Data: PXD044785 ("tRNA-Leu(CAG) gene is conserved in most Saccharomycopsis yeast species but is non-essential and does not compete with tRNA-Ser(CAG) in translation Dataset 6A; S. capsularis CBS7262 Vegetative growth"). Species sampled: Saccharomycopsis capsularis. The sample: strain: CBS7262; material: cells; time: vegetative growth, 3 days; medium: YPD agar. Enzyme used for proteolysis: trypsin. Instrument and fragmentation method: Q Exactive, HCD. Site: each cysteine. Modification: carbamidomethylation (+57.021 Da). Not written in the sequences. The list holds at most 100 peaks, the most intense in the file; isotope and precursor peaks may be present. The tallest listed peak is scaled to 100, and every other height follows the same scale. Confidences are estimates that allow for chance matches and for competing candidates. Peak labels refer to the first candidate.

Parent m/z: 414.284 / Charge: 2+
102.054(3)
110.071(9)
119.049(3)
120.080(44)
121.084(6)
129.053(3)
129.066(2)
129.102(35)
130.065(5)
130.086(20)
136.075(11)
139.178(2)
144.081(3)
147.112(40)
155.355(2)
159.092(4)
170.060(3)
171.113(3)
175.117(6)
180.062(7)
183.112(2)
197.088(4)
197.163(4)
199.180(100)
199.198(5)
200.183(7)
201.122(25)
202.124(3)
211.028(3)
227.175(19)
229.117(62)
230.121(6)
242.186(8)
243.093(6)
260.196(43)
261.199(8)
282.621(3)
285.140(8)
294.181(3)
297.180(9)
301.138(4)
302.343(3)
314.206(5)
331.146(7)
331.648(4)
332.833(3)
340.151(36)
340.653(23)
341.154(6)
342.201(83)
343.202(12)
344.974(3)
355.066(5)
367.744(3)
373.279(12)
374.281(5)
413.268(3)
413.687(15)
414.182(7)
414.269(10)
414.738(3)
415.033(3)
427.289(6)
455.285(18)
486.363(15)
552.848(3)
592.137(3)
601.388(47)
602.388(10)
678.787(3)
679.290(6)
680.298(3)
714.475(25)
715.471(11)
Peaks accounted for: y1 = 147.112, y2 = 260.196, y3 = 373.279, y4 = 486.363, y5 = 601.388, y6 = 714.475, b2 = 227.175, b3 = 342.201, b4 = 455.285, y1-H2O = 129.102, y1-NH3 = 130.086, y2-H2O = 242.186, a2 = 199.180, a3 = 314.206, a4 = 427.289, ID-CO internal = 201.122, ID internal = 229.117, a2 isotope = 200.183, ID-CO internal isotope = 202.124, ID internal isotope = 230.121, y2 isotope = 261.199, b3 isotope = 343.202, y3 isotope = 374.281, y5 isotope = 602.388
Sequences that fit:
1. LIDIIIK (doubtful)
2. ILDIIIK (doubtful)
3. LIDLLIK (doubtful)
The sequence fits with Ile and with Leu.
Measured neutral mass: 826.553 Da